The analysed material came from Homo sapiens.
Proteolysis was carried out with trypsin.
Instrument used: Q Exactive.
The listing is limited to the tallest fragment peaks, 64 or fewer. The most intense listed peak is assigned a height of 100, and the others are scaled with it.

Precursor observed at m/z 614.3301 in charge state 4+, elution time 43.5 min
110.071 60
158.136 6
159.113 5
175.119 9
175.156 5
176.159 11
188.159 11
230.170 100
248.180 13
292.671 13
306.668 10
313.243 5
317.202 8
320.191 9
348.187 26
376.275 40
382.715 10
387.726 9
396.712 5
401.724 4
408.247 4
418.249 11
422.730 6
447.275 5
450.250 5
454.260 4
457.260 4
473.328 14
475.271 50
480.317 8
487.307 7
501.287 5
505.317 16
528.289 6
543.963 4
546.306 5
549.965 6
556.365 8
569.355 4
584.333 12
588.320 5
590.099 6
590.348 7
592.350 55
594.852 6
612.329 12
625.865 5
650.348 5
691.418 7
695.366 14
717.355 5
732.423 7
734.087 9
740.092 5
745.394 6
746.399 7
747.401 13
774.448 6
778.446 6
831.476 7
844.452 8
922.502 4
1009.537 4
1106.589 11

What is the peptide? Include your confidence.
[TMT6plex]-STGHT[Phospho]PTK[TMT6plex]PSGSSVSEK[TMT6plex] (confidence 90%)

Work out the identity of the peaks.
110.071 is H immonium | 230.170 is tag ion | 306.668 is b4++ | 317.202 is b1 | 348.187 is b5-H3PO4++ | 376.275 is y1 | 396.712 is b6-H3PO4++ | 418.249 is b2 | 447.275 is a3 | 457.260 is b3-H2O | 475.271 is b3 | 487.307 is y2-H2O | 505.317 is y2 | 556.365 is int PTK[TMT6plex] | 584.333 is a4 | 592.350 is y3 | 612.329 is b4 | 625.865 is b8-H3PO4++ | 691.418 is y4 | 695.366 is b5-H3PO4 | 732.423 is y10++ | 778.446 is y5 | 831.476 is y12++ | 922.502 is y7 | 1009.537 is y8 | 1106.589 is y9

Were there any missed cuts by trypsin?
The peptide contains none.

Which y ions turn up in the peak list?
y1, y2, y3, y4, y5, y7, y8, y9, y10 and y12.